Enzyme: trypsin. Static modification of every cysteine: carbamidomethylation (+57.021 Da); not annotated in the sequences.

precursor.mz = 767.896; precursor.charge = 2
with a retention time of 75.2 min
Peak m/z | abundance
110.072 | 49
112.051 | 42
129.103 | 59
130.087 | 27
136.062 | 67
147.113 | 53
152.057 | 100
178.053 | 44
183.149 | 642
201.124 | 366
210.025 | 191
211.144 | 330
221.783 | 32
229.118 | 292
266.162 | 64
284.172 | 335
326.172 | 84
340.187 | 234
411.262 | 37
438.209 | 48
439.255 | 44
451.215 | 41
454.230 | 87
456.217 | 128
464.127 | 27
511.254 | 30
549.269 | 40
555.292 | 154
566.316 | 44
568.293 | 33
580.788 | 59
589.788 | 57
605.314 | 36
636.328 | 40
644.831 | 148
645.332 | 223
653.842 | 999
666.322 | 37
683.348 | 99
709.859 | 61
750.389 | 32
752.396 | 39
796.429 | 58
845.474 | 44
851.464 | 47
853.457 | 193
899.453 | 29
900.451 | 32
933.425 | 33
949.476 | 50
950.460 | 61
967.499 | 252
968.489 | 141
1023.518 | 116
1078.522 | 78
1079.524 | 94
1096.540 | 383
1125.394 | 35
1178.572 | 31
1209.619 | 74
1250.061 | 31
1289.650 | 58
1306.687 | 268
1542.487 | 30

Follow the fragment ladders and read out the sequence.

In neutral form, the 2+ precursor at m/z 767.896 has a mass of 1533.777 Da.

Reading the y ions from the C-terminus, with water plus a proton (19.018) as the start:
y1 147.113: +128.095 = K
y2 284.172: +137.059 = H
y4 456.217: +172.045 = possibly D + G
y5 555.292: +99.075 = V
y6 683.348: +128.056 = Q
y7 796.429: +113.081 = L/I
y8 853.457: +57.028 = G
y9 967.499: +114.042 = N
y10 1096.540: +129.041 = E
y11 1209.619: +113.079 = L/I
y12 1306.687: +97.068 = P
MH+ exceeds the last y ion by 228.10, corresponding to possibly D + L/I, or E + V, or M + P, or N + N

b ladder, starting at 1.007 for a proton, read from the N-terminus:
b2 229.118: +228.111 = possibly D + L/I, or E + V, or M + P
b3 326.172: +97.054 = P
b4 439.255: +113.083 = L/I
b5 568.293: +129.038 = E

Combined: <228.111>PLENGLQV<172.045>HK. These steps give only the mass of each gap. Leu and Ile weigh the same, so both are written L.

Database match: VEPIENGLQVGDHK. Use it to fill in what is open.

VE accounts for the 228.111 gap (calc. 228.111).
GD accounts for the 172.045 gap (calc. 172.048).
Its calculated mass is 1533.779 Da, and the precursor gives 1533.777.

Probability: 0.99
Peaks accounted for:
- 110.072: imm(H)
- 129.103: y1-H2O
- 130.087: y1-NH3
- 147.113: y1
- 183.149: internal PI-CO
- 201.124: a2
- 211.144: internal PI
- 229.118: b2
- 266.162: y2-H2O
- 284.172: y2
- 326.172: b3
- 340.187: internal EPI
- 411.262: a4
- 438.209: y4-H2O
- 439.255: b4
- 454.230: internal PIEN
- 456.217: y4
- 511.254: internal PIENG
- 555.292: y5
- 568.293: b5
- 605.314: y11++
- 644.831: y12-H2O++
- 645.332: y12-NH3++
- 653.842: y12++
- 666.322: y6-NH3
- 683.348: y6
- 709.859: y13-NH3++
- 796.429: y7
- 853.457: y8
- 949.476: y9-H2O
- 950.460: y9-NH3
- 967.499: y9
- 1078.522: y10-H2O
- 1079.524: y10-NH3
- 1096.540: y10
- 1209.619: y11
- 1289.650: y12-NH3
- 1306.687: y12